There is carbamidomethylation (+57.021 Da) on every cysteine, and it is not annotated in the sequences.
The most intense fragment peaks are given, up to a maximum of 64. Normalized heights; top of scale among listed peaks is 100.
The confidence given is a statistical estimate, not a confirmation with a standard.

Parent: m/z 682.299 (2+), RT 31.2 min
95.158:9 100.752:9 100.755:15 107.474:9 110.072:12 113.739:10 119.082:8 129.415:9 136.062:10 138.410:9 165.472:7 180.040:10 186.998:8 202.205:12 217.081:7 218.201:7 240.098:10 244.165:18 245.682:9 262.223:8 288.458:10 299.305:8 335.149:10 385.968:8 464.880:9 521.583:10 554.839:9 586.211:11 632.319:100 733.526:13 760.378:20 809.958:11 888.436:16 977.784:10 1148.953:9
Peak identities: {"y_2": 335.149, "b_6-H2O": 586.211, "y_5": 632.319, "y_6": 760.378, "y_7": 888.436}
Leading candidate: GSDDTQQPSLCR (confidence 0.90)
Mods: only the fixed ones | Formula: C52H86N18O23S | Theoretical neutral mass: 1362.5834 Da | Share of listed intensity explained: 35% | Bond coverage: 4 of 11

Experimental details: Digestion protease: trypsin. Instrument used: Q Exactive.